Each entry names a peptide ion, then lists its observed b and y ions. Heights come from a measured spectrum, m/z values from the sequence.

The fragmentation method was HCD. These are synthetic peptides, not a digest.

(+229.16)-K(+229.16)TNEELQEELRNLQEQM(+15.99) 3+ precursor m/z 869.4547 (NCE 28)
(166.0532, 1.00) (y1)
(1092.6049, 0.92) (b14 2+)
(1157.1262, 0.92) (b15 2+)
(530.8056, 0.83) (b5 2+)
(780.4195, 0.83) (b9 2+)
(651.3769, 0.75) (b7 2+)
(587.3476, 0.67) (b6 2+)
(715.8982, 0.58) (b8 2+)
(294.1118, 0.50) (y2)
(836.9615, 0.50) (b10 2+)
(1028.5756, 0.50) (b13 2+)
(1221.1555, 0.42) (b16 2+)
(466.2843, 0.33) (b4 2+)
(915.0121, 0.33) (b11 2+)
(401.7630, 0.17) (b3 2+)
(423.1544, 0.17) (y3)
(551.2130, 0.17) (y4)
(934.4411, 0.17) (y7)
(972.0336, 0.17) (b12 2+)
(1047.5251, 0.17) (y8)
(1060.6039, 0.08) (b5)
(1176.5677, 0.08) (y9)
(1305.6104, 0.08) (y10)

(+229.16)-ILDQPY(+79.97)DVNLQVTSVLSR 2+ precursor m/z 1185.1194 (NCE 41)
(571.3653, 1.00) (b3)
(343.2543, 0.66) (b1)
(699.4238, 0.29) (b4)
(456.3383, 0.24) (b2)
(175.1190, 0.23) (y1)
(1215.7056, 0.15) (y11)
(561.3355, 0.09) (y5)
(662.3832, 0.09) (y6)
(375.2350, 0.08) (y3)
(761.4516, 0.08) (y7)
(262.1510, 0.07) (y2)
(889.5101, 0.06) (y8)
(1154.5332, 0.06) (b7)
(474.3035, 0.05) (y4)
(1002.5942, 0.05) (y9)
(1116.6372, 0.04) (y10)
(1039.5062, 0.02) (b6)
(1253.6017, 0.02) (b8)
(1330.7325, 0.02) (y12)
(1367.6445, 0.02) (b9)
(1670.8149, 0.02) (y14)
(796.4766, 0.01) (b5)

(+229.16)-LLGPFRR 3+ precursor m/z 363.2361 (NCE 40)
(343.2543, 1.00) (b1)
(175.1190, 0.75) (y1)
(513.3598, 0.32) (b3)
(456.3383, 0.23) (b2)
(373.2270, 0.11) (y6 2+)
(316.6850, 0.10) (y5 2+)
(632.3627, 0.06) (y5)
(288.1743, 0.04) (y4 2+)
(745.4468, 0.03) (y6)
(331.2201, 0.02) (y2)
(478.2885, 0.02) (y3)
(575.3412, 0.02) (y4)
(166.1137, 0.01) (y2 2+)

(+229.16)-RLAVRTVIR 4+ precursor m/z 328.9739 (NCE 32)
(175.1190, 1.00) (y1)
(288.2030, 0.99) (y2)
(407.7665, 0.92) (y7 2+)
(387.2714, 0.64) (y3)
(488.3191, 0.56) (y4)
(372.2480, 0.50) (y6 2+)
(464.3085, 0.46) (y8 2+)
(285.6999, 0.29) (b3 2+)
(193.6393, 0.26) (b1 2+)
(335.2341, 0.24) (b4 2+)
(309.5414, 0.16) (b6 3+)
(275.8589, 0.12) (b5 3+)
(570.3925, 0.12) (b3)
(380.2589, 0.10) (b8 3+)
(342.5642, 0.09) (b7 3+)
(322.7137, 0.08) (y5 2+)
(513.3427, 0.08) (b7 2+)
(194.1394, 0.06) (y3 2+)
(250.1813, 0.06) (b2 2+)
(669.4609, 0.06) (b4)
(309.8748, 0.05) (y8 3+)

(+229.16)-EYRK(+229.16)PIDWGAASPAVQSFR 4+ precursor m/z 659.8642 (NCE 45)
(454.2711, 1.00) (b7 3+)
(680.9031, 1.00) (b7 2+)
(175.1190, 0.74) (y1)
(707.3835, 0.63) (y6)
(804.4363, 0.61) (y7)
(636.3464, 0.56) (y5)
(537.2780, 0.43) (y4)
(802.4535, 0.37) (b9 2+)
(535.3047, 0.31) (b9 3+)
(359.2128, 0.29) (b1)
(409.2194, 0.23) (y3)
(837.9720, 0.19) (b10 2+)
(891.4683, 0.16) (y8)
(558.9838, 0.15) (b10 3+)
(678.3773, 0.14) (b3)
(322.1874, 0.13) (y2)
(623.3896, 0.12) (b6 2+)
(522.2761, 0.11) (b2)
(773.9427, 0.11) (b8 2+)
(873.4906, 0.10) (b11 2+)
(339.6923, 0.07) (b3 2+)
(566.8476, 0.07) (b5 2+)
(518.3212, 0.06) (b4 2+)
(962.5054, 0.06) (y9)
(1276.6433, 0.06) (y12)
(582.6628, 0.05) (b11 3+)
(1033.5425, 0.05) (y10)
(1090.5640, 0.05) (y11)
(345.8832, 0.04) (b4 3+)
(402.7218, 0.04) (y7 2+)
(415.9288, 0.03) (b6 3+)
(516.2976, 0.03) (b8 3+)
(1360.7990, 0.03) (b7)

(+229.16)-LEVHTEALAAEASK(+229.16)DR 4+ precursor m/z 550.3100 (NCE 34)
(571.3653, 1.00) (b3)
(630.8591, 0.98) (y10 2+)
(745.9042, 0.95) (y12 2+)
(538.7985, 0.81) (y8 2+)
(472.2969, 0.76) (b2)
(695.3804, 0.73) (y11 2+)
(354.7157, 0.63) (b4 2+)
(505.2794, 0.63) (b7 2+)
(595.3406, 0.58) (y9 2+)
(403.2401, 0.42) (y5 2+)
(405.2396, 0.42) (b5 2+)
(469.7609, 0.42) (b6 2+)
(175.1190, 0.37) (y1)
(503.2800, 0.29) (y7 2+)
(543.2916, 0.20) (y13 3+)
(561.8215, 0.19) (b8 2+)
(708.4242, 0.15) (b4)
(576.3143, 0.12) (y14 3+)
(597.3400, 0.12) (b9 2+)
(343.2543, 0.07) (b1)
(467.7614, 0.07) (y6 2+)
(675.3737, 0.07) (b15 3+)
(632.8586, 0.05) (b10 2+)
(697.3799, 0.05) (b11 2+)
(367.7216, 0.03) (y4 2+)
(805.4730, 0.03) (y5)
(814.4337, 0.03) (y13 2+)
(1076.5897, 0.03) (y8)
(397.2295, 0.02) (y9 3+)
(734.4358, 0.02) (y4)
(934.5155, 0.02) (y6)
(1005.5526, 0.02) (y7)

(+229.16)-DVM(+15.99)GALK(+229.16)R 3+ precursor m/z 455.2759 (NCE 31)
(175.1190, 1.00) (y1)
(595.3544, 0.71) (b7 2+)
(345.1971, 0.62) (b1)
(510.3153, 0.45) (y7 2+)
(648.3224, 0.45) (b4)
(444.2656, 0.43) (b2)
(387.2634, 0.34) (y5 2+)
(719.3596, 0.28) (b5)
(266.6920, 0.09) (y2 2+)
(358.7527, 0.08) (y4 2+)
(591.3010, 0.08) (b3)
(323.2341, 0.05) (y3 2+)
(460.7811, 0.03) (y6 2+)
(532.3768, 0.03) (y2)
(645.4609, 0.03) (y3)